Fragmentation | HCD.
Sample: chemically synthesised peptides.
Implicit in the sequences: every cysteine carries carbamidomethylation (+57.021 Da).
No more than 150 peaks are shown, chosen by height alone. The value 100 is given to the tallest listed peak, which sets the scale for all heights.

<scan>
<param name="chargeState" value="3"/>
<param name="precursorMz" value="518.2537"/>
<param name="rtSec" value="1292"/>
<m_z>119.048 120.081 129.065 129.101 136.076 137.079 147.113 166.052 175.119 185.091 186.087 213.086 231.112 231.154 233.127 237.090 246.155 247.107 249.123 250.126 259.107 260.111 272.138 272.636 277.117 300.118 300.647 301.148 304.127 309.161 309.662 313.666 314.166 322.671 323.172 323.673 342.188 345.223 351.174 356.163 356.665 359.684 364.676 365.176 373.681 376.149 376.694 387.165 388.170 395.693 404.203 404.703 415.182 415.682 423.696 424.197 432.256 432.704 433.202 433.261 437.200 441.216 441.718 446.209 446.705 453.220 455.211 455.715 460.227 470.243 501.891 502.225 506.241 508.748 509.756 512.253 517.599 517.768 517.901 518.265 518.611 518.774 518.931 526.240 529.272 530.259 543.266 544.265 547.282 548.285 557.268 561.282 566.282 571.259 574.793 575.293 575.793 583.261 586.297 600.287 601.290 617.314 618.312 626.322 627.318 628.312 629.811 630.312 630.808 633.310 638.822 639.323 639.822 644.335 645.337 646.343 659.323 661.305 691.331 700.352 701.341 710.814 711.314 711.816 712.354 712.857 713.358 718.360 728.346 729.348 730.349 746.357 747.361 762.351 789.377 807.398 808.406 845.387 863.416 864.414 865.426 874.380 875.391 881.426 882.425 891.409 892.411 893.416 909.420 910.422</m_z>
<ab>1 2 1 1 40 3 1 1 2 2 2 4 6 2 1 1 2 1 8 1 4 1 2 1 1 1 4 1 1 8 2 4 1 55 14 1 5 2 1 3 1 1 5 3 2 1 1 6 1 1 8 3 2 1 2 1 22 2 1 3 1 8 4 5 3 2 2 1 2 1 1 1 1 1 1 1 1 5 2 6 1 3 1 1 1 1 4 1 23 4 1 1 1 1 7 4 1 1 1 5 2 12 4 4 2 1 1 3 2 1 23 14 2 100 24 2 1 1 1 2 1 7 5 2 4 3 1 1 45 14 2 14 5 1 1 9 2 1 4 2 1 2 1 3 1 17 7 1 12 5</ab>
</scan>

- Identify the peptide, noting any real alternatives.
  EFQRGQYPDSVAR 0.99

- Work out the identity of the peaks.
    120.081 imm F
  136.076 imm Y
  137.079 imm Y+i
  175.119 y1
  185.091 PD-CO internal
  186.087 GQ internal
  213.086 PD internal
  246.155 y2
  249.123 a2
  250.126 a2+i
  259.107 b2-H2O
  260.111 b2-H2O+i
  272.138 b4-H2O^2
  272.636 b4-H2O^2+i
  277.117 b2
  300.118 PDS internal
  300.647 b5-H2O^2
  301.148 b5-H2O^2+i
  313.666 y6-H2O^2
  314.166 y6-H2O^2+i
  322.671 y6^2
  323.172 y6^2+i
  323.673 y6^2+2i
  342.188 QRG internal
  345.223 y3
  364.676 b6-H2O^2
  365.176 b6-H2O^2+i
  373.681 b6^2
  376.149 YPD internal
  387.165 b3-H2O
  388.170 b3-H2O+i
  395.693 y7-NH3^2
  404.203 y7^2
  404.703 y7^2+i
  432.256 y4
  433.261 y4+i
  446.209 b7-H2O^2
  455.211 b7^2
  455.715 b7^2+i
  470.243 QRGQ internal
  512.253 precursor-H2O^3
  529.272 y5-H2O
  530.259 y5-NH3
  543.266 b4-H2O
  544.265 b4-H2O+i
  547.282 y5
  548.285 y5+i
  561.282 b4
  566.282 y10-NH3^2
  574.793 y10^2
  575.293 y10^2+i
  575.793 y10^2+2i
  600.287 b5-H2O
  601.290 b5-H2O+i
  626.322 y6-H2O
  629.811 y11-H2O^2
  630.312 y11-NH3^2
  630.808 y11-NH3^2+i
  638.822 y11^2
  639.323 y11^2+i
  639.822 y11^2+2i
  644.335 y6
  645.337 y6+i
  646.343 y6+2i
  712.354 y12^2
  712.857 y12^2+i
  713.358 y12^2+2i
  718.360 a6
  728.346 b6-H2O
  729.348 b6-H2O+i
  730.349 b6-H2O+2i
  746.357 b6
  747.361 b6+i
  807.398 y7
  808.406 y7+i
  881.426 a7
  882.425 a7+i
  891.409 b7-H2O
  892.411 b7-H2O+i
  893.416 b7-H2O+2i
  909.420 b7
  910.422 b7+i

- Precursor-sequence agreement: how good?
  theoretical_mz=518.2549; error=-2.4 ppm.